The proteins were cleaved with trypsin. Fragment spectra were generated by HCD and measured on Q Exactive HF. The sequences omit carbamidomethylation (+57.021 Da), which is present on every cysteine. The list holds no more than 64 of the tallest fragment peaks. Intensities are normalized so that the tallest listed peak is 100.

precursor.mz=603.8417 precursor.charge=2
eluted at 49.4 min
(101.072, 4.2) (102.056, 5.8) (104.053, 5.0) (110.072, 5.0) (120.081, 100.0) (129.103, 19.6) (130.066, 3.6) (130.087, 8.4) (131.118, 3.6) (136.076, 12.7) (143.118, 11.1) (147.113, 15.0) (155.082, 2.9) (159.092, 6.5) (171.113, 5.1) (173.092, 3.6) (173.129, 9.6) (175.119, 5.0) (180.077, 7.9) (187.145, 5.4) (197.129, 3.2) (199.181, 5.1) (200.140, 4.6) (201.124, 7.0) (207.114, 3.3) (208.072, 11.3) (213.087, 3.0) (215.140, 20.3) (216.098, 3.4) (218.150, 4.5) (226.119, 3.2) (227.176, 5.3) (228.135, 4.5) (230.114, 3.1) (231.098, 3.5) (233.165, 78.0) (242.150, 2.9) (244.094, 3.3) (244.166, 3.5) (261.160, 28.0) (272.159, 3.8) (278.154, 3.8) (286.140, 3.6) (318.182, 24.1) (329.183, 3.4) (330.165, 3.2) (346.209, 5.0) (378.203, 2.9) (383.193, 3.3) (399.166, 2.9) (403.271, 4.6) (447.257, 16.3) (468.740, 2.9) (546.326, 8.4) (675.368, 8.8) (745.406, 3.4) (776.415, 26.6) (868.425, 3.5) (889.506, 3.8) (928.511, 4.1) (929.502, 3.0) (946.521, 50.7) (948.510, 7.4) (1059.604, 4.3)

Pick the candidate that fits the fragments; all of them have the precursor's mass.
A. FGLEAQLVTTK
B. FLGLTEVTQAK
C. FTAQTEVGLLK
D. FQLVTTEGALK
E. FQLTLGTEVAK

Candidate B.

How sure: 0.99
Peak annotations: 101.072 -> imm. Q; 102.056 -> imm. E; 120.081 -> imm. F; 129.103 -> y1-H2O; 130.087 -> y1-NH3; 143.118 -> int. LG-CO; 147.113 -> y1; 171.113 -> int. LG; 187.145 -> int. LT-CO; 197.129 -> int. LT-H2O; 200.140 -> y2-H2O; 201.124 -> y2-NH3; 213.087 -> int. TE-H2O; 215.140 -> int. LT; 218.150 -> y2; 230.114 -> int. TQ; 231.098 -> int. TE; 233.165 -> a2; 261.160 -> b2; 272.159 -> int. GLT; 318.182 -> b3; 329.183 -> y3-NH3; 330.165 -> int. TEV; 346.209 -> y3; 447.257 -> y4; 546.326 -> y5; 675.368 -> y6; 776.415 -> y7; 889.506 -> y8; 928.511 -> y9-H2O; 929.502 -> y9-NH3; 946.521 -> y9; 1059.604 -> y10